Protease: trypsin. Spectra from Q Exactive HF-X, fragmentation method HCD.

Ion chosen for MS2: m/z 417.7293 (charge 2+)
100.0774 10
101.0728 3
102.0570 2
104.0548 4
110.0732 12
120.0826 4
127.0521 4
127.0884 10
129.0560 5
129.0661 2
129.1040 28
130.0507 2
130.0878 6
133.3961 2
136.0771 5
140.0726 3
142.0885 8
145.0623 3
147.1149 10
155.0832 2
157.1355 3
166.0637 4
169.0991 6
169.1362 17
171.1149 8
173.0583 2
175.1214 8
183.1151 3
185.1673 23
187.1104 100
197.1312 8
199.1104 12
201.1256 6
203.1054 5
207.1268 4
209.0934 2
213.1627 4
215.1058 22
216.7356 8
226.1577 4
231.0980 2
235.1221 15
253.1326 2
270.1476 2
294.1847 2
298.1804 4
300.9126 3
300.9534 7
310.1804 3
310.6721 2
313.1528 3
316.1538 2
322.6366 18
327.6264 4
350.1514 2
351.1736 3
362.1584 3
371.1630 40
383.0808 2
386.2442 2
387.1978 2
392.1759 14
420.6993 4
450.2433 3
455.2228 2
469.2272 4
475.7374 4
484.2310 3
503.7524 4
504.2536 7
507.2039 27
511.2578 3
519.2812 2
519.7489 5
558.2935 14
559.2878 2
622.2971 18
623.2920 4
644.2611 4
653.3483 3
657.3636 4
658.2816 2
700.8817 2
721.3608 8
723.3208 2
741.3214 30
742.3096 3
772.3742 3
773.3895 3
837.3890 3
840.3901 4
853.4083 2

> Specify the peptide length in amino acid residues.
A total of 8 residues.

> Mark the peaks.
104.0548,imm M
129.1040,y1-H2O
130.0878,y1-NH3
147.1149,y1
185.1673,a2
187.1104,y2-NH3
213.1627,b2
351.1736,y3
386.2442,y4-CH4SO
450.2433,y4
558.2935,y6-CH4SO
622.2971,y6
657.3636,y7-CH4SO
721.3608,y7

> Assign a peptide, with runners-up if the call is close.
IVGDVM[+15.9949]GK
Probability correct: 0.95
Alternative assignments: n/a

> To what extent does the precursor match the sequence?
The m/z calculates to 417.7231, so the error is +14.8 ppm.